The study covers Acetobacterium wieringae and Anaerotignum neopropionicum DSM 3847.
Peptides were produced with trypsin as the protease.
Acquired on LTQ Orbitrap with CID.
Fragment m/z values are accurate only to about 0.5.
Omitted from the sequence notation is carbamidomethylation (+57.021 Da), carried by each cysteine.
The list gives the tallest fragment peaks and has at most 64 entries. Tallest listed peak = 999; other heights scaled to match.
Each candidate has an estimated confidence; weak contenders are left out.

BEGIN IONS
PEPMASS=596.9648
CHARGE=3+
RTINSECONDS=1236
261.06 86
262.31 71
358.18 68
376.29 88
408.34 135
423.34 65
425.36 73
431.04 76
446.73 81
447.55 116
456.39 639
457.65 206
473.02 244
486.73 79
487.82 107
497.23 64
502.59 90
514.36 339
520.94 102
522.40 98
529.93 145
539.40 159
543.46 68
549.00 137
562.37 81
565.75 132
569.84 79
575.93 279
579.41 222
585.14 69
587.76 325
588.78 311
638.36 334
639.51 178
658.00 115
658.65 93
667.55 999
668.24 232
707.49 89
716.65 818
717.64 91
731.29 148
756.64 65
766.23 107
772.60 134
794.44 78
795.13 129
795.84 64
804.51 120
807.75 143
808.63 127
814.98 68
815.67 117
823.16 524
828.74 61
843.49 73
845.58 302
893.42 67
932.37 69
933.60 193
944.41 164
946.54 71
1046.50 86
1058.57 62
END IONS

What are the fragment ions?
456.39 = y4+ | 731.29 = y6+ | 845.58 = y8+ | 423.34 = y8++ | 487.82 = y9++ | 638.36 = y12++ | 716.65 = y13++ | 766.23 = y14++ | 794.44 = y15++ | 823.16 = y16++ | 358.18 = b5+ | 514.36 = b6+ | 668.24 = b8+ | 408.34 = b9++ | 944.41 = b10+ | 473.02 = b10++ | 1058.57 = b12+ | 529.93 = b12++ | 667.55 = b14++ | 772.60 = b16++ | 497.23 = b6-NH3+ | 520.94 = b12-H2O++

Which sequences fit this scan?
- SGGGVRPGFEGGQM(+15.99)PLAR (confidence 99%)